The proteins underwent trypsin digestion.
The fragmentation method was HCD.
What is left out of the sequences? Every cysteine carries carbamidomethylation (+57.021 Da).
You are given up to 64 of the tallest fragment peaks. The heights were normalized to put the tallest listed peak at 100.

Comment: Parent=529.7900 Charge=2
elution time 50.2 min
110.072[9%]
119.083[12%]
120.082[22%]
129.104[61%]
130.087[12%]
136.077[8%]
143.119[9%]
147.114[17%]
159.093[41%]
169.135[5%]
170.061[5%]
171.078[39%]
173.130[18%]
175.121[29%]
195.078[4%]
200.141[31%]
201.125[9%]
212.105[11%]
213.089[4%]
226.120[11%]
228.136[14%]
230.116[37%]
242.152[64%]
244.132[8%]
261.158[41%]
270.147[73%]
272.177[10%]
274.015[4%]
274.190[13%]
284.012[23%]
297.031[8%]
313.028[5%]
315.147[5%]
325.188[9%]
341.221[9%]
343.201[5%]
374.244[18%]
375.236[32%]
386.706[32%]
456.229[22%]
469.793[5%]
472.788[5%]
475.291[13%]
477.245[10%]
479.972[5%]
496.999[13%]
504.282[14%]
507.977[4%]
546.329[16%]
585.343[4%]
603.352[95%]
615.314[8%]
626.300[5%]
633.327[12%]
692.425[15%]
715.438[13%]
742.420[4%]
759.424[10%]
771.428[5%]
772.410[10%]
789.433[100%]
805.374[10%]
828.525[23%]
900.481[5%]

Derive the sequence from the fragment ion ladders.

The 2+ precursor ion, m/z 529.7900, has neutral mass 1057.565 Da.

y series (read from the C-terminus; start 19.018, water plus a proton):
y1 147.114: +128.096 = K
y2 261.158: +114.044 = N
y3 374.244: +113.086 = L/I
y4 475.291: +101.047 = T
y5 546.329: +71.038 = A
y6 603.352: +57.023 = G
y7 789.433: +186.081 = W
Final y -> MH+: 269.14 = a gap that this step does not resolve

b ladder from the N-terminus, baseline proton = 1.007:
b? 171.078: +170.071 = a gap that this step does not resolve
b? 270.147: +99.069 = V
b? 456.229: +186.082 = W

Partial sequence: (170.071 Da)VWGATLNK. Each L may be isoleucine.

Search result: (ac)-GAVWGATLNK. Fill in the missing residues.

(ac)-GA weighs 170.069, for the gap of 170.071.
Total: 1057.556 Da calculated, 1057.565 Da from the precursor.

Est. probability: 99%
Peak assignments:
y7 789.433
y6 603.352
b3 270.147
a3 242.152
y1-H2O 129.104
y2 261.158
imm(W) 159.093
b2 171.078
internal GAT 230.116
y7-NH3^2+ 386.706
internal LN-CO 200.141
b4 456.229
y3 374.244
y1 147.114
y5 546.329
internal LN 228.136
y4 475.291
y1-NH3 130.087
internal GAT-H2O 212.105
y7-NH3 772.410
y2-NH3 244.132
internal GATL 343.201
internal WGA 315.147
y7-H2O 771.428
y6-H2O 585.343